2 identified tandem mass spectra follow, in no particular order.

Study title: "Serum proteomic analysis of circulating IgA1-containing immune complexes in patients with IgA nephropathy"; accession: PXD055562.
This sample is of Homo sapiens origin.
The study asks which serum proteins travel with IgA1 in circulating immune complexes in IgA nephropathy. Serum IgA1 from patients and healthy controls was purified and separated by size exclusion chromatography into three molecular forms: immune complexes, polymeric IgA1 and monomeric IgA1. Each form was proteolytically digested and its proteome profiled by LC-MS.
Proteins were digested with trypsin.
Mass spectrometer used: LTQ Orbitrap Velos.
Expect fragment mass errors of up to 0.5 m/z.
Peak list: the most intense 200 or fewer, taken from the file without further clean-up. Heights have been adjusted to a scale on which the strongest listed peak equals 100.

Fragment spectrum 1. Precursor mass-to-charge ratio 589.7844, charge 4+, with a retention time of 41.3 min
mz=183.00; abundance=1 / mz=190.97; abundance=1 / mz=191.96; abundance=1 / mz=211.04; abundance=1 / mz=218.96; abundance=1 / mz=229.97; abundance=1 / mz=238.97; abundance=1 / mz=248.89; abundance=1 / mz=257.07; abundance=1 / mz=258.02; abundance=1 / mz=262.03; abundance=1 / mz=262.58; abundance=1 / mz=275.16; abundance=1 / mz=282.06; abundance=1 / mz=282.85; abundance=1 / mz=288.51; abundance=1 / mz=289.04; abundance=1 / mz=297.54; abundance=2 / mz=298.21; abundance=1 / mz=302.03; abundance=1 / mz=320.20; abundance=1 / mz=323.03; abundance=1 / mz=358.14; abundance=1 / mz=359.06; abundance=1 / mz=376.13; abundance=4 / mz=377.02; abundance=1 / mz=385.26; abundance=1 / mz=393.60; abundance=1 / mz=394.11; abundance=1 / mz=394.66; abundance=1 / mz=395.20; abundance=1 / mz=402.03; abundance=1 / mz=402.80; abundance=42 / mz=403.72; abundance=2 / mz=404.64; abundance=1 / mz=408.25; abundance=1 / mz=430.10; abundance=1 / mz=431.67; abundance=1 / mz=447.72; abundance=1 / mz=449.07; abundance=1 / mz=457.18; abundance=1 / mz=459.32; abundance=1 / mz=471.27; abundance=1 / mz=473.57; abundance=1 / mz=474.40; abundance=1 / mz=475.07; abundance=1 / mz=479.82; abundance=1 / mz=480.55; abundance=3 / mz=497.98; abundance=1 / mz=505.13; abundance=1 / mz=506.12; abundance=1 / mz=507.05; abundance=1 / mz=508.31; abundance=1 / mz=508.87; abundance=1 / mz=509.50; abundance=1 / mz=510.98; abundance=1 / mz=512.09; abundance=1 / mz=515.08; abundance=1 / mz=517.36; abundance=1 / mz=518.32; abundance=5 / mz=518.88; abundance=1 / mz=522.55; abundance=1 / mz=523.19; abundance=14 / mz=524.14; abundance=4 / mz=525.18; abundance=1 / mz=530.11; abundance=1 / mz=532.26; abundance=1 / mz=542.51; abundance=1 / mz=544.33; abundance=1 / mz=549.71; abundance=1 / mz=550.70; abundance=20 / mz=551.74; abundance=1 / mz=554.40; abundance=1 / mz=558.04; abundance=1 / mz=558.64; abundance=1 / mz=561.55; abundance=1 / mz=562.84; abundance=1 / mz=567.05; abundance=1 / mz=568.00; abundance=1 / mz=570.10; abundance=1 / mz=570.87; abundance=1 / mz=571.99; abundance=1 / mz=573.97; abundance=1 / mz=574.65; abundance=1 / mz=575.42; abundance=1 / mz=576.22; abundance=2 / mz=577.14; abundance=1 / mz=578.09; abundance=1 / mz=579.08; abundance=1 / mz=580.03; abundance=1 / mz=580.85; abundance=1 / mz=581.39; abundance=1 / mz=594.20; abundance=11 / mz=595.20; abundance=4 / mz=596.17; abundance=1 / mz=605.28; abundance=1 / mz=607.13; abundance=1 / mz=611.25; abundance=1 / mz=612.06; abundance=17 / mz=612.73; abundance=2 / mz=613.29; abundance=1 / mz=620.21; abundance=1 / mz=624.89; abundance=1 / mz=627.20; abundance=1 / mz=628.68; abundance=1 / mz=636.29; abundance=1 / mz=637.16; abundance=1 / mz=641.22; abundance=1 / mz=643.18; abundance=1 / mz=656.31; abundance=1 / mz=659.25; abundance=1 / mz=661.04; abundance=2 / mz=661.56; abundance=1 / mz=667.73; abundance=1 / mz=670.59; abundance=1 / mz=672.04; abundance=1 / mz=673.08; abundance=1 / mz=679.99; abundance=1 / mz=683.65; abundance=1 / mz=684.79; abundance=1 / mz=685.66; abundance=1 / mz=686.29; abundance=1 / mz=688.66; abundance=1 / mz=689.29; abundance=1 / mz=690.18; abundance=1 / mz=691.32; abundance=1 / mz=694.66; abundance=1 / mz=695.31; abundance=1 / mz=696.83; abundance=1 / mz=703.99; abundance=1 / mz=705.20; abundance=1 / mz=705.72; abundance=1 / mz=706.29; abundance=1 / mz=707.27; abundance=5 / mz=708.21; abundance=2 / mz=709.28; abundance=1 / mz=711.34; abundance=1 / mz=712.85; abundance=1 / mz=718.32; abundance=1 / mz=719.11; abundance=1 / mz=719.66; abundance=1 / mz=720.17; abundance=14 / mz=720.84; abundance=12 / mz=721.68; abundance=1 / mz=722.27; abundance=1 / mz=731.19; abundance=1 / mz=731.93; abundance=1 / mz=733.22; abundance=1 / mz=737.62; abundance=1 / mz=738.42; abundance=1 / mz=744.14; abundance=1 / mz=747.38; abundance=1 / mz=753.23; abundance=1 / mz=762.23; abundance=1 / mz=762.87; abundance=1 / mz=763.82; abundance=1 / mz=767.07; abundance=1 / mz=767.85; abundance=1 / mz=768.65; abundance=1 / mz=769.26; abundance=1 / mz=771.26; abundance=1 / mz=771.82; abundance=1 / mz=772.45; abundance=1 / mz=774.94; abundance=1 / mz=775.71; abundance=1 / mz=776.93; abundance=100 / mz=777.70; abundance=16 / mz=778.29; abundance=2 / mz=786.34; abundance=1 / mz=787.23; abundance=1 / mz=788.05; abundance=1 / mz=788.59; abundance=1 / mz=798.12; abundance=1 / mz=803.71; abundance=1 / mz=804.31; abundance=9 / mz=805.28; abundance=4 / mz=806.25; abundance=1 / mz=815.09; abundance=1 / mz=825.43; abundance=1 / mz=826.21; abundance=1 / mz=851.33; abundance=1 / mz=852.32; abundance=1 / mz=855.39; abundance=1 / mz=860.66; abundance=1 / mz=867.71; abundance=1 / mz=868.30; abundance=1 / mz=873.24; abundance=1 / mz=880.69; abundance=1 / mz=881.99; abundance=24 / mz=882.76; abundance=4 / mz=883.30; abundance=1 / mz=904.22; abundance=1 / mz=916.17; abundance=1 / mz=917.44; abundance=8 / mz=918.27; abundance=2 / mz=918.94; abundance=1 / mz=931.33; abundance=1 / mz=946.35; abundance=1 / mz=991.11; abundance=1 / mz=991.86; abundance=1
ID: KGETFSC[+45.9877]M[+15.9949]VGHEALPLAFTQK
Conf.: good
Precursor neutral mass: 2355.108 Da
Fragment assignments:
ion	m/z
b14(2+)	776.93
y7(2+)	402.80
b16(2+)	881.99
b17(3+)	612.06
y4	523.19
b13(2+)	720.17
y5	594.20
y7	804.31
y8	917.44
b14(3+)	518.32
y6	707.27
y4 M+1	524.14
y7 M+1	805.28
y3	376.13
y5 M+1	595.20
b13(3+)	480.55
y5-18	576.22
y8 M+1	918.27
y6 M+1	708.21
y5-18 M+1	577.14
y3 M+1	377.02

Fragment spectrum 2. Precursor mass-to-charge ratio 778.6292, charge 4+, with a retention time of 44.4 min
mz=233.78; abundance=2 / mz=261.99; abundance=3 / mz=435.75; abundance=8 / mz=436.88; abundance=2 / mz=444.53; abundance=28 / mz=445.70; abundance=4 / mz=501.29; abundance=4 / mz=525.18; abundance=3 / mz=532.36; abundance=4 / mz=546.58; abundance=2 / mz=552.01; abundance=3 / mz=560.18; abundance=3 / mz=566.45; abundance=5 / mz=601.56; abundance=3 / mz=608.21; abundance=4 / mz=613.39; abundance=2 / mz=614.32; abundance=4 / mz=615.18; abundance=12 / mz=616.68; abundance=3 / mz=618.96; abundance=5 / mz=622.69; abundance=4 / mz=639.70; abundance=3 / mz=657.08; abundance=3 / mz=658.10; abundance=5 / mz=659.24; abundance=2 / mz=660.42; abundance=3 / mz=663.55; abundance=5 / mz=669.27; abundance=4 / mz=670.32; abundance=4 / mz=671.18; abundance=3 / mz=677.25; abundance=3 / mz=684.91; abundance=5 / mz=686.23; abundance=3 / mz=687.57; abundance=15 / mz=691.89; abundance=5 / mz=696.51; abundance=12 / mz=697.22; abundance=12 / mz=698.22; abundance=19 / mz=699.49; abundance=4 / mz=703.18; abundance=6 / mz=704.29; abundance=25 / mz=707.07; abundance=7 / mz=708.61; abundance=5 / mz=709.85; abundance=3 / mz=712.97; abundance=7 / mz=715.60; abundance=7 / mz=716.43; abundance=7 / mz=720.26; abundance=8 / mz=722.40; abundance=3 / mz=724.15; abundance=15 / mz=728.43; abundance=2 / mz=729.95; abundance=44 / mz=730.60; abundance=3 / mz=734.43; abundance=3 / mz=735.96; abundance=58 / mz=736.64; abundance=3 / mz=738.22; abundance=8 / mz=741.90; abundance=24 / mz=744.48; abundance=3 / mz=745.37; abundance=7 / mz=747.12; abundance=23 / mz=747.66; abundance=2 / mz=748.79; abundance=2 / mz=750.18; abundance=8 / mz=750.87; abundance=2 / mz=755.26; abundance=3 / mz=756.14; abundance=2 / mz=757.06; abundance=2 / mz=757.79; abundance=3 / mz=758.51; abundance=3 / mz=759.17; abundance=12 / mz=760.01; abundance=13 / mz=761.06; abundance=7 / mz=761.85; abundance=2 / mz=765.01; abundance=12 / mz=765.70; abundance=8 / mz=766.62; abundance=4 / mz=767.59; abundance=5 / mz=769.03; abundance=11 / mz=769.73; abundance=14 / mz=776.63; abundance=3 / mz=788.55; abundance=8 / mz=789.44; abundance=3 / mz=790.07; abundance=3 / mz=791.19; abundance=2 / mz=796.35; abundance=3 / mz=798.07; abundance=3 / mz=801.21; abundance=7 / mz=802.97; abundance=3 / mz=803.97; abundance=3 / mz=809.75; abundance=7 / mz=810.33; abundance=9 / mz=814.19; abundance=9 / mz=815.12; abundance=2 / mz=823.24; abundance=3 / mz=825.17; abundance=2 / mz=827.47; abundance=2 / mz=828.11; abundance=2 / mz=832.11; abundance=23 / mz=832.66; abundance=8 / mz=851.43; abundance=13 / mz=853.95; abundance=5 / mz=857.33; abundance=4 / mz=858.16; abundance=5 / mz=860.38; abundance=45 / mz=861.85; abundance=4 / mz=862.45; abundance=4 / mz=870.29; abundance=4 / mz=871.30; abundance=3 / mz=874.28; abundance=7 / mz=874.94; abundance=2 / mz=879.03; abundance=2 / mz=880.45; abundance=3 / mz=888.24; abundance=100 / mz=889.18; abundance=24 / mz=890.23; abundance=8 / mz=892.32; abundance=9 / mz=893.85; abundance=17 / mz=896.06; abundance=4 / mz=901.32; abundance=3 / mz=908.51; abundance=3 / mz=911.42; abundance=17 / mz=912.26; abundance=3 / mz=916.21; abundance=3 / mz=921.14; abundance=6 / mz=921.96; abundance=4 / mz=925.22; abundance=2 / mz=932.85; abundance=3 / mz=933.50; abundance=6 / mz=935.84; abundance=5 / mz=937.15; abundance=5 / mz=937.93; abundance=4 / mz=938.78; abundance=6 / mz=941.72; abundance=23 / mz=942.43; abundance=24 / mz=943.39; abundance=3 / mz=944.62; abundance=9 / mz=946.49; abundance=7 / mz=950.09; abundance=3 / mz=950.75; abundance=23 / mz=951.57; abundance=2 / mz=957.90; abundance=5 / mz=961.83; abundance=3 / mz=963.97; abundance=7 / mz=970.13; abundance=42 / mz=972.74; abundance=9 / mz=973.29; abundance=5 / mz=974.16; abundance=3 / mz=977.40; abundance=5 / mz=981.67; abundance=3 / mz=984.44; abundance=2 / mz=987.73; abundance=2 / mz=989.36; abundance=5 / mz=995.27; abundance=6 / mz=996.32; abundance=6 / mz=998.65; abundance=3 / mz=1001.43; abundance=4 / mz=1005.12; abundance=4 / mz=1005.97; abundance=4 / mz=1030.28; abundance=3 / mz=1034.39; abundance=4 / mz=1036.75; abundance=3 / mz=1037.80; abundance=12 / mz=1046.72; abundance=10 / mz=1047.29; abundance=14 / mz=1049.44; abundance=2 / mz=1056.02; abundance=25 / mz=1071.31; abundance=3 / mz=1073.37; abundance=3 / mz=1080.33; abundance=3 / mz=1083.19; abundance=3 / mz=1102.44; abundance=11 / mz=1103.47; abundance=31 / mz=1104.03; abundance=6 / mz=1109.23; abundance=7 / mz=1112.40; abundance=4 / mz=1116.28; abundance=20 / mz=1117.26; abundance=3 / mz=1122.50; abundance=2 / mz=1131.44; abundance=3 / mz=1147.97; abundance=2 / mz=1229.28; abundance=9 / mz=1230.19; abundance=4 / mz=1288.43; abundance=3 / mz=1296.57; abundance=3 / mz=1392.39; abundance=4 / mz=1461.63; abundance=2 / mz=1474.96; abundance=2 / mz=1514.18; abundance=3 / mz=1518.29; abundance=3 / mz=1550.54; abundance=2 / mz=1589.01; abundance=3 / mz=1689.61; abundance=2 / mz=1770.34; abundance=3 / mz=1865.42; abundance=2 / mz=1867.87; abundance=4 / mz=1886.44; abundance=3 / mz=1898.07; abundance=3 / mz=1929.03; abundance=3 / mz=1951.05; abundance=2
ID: NFPPSQDASGDLYTTSSQLTLPATQCLAGK
Conf.: good
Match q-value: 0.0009; Precursor neutral mass: 3110.488 Da
Fragment assignments:
ion	m/z
y9	888.24
y17(2+)	860.38
b21-18(2+)	1103.47
y20(2+) or b20(2+)	1056.02
y9 M+1	889.18
y18(2+)	942.43
b11	1116.28
y20-18(2+) or b20-18(2+)	1047.29
y17-18(2+)	851.43
y15(2+)	759.17
y11	1102.44
y16(2+)	810.33
b9	944.62
y7	720.26
b8	857.33
b11 M+1	1117.26